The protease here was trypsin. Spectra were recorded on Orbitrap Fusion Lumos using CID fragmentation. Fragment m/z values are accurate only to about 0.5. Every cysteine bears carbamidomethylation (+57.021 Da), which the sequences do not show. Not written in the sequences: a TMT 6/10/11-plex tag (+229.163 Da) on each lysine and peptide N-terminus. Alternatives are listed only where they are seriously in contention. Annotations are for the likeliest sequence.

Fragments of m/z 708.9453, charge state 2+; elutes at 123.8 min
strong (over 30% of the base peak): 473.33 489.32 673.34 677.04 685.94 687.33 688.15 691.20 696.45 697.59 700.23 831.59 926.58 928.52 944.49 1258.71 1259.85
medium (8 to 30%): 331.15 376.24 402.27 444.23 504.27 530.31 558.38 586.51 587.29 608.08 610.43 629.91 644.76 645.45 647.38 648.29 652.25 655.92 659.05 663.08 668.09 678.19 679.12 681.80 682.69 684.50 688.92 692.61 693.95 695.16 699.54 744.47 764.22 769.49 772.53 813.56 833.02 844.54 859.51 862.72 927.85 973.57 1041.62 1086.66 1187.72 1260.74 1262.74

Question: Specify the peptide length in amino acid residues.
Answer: It has 9 residues.

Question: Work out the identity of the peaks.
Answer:
p-H2O(2+) 700.23
y2 473.33
y4 673.34
b6 831.59
b7 944.49
b7-H2O 926.58
y7 973.57
b4 645.45
y1 376.24
b3 558.38
b5 744.47
b2 444.23
y5 772.53
y3 586.51
a3 530.31
b8 1041.62
y8 1086.66
y6 859.51
b1 331.15

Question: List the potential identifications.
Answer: TLNSVSLPK
Probability correct: 0.99